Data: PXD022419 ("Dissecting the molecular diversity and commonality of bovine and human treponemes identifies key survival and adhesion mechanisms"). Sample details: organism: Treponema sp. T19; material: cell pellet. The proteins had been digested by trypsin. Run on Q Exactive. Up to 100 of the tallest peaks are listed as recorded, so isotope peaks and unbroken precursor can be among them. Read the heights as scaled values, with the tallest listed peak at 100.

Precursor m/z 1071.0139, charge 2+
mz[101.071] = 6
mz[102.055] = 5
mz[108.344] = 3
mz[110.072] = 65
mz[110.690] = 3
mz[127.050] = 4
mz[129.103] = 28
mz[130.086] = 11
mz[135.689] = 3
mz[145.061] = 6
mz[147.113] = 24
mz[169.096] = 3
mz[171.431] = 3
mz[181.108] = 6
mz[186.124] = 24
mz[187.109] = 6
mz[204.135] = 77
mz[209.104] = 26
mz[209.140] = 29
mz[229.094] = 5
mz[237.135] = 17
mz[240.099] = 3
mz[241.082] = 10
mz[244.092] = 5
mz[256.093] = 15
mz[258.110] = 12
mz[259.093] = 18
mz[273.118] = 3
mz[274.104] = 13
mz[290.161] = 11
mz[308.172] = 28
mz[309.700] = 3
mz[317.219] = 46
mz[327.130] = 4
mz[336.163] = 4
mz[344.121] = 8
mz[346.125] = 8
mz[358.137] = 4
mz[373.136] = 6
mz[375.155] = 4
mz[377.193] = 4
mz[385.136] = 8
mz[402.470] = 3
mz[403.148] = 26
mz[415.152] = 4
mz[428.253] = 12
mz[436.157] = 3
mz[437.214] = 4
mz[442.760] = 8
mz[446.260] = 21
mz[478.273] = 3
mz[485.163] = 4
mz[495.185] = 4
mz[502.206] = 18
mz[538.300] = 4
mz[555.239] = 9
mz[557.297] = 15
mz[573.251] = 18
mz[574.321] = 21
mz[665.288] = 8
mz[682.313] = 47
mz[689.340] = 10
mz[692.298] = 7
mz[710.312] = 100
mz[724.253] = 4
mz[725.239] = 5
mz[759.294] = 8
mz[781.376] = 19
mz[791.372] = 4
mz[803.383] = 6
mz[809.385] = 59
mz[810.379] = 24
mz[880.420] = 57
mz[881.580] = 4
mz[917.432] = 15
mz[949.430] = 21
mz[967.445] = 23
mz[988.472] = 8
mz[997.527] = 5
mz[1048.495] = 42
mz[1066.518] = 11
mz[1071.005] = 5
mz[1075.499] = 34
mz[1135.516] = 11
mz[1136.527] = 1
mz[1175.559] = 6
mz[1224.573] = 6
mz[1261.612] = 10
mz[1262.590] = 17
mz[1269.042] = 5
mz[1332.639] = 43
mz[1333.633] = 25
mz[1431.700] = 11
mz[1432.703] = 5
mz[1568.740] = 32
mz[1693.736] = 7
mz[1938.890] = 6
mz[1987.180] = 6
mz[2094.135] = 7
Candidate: GSEEVAHVASVSANNDQEIGK
Probability: 0.99
Monoisotopic mass: 2140.0033 Da
Precursor error: +4.7 ppm
Bond coverage: 19 of 20
Protein: Chaperonin GroEL (groEL, A0AA87TFM2)
Observed mass: 2140.013 Da
Fragment ions:
101.071: immonium Q
102.055: immonium E
110.072: immonium H
127.050: b2-18
129.103: y1-18
130.086: y1-17
145.061: b2
147.113: y1
181.108: internal AH-28
186.124: y2-18
187.109: y2-17
204.135: y2
209.104: internal AH
209.140: internal HV-28
229.094: internal NN
237.135: internal HV
240.099: internal QE-18
241.082: internal EE-18
244.092: internal DQ
256.093: b3-18
258.110: internal QE
259.093: internal EE
273.118: internal SAN
274.104: b3
308.172: internal VAH
317.219: y3
344.121: internal NND
346.125: internal SEE
358.137: internal NDQ
373.136: internal DQE
385.136: b4-18
403.148: b4
428.253: y4-18
437.214: internal EVAH
446.260: y4
502.206: b5
555.239: b6-18
557.297: y5-17
573.251: b6
574.321: y5
682.313: a7
689.340: y6
692.298: b7-18
710.312: b7
791.372: b8-18
803.383: y7
809.385: b8
880.420: b9
917.432: y8
949.430: b10-18
967.445: b10
988.472: y9
1048.495: b11-18
1066.518: b11
1071.005: precursor(2+)
1075.499: y10
1224.573: b13
1261.612: y12
1332.639: y13
1333.633: y13 13C
1431.700: y14
1432.703: y14 13C
1568.740: y15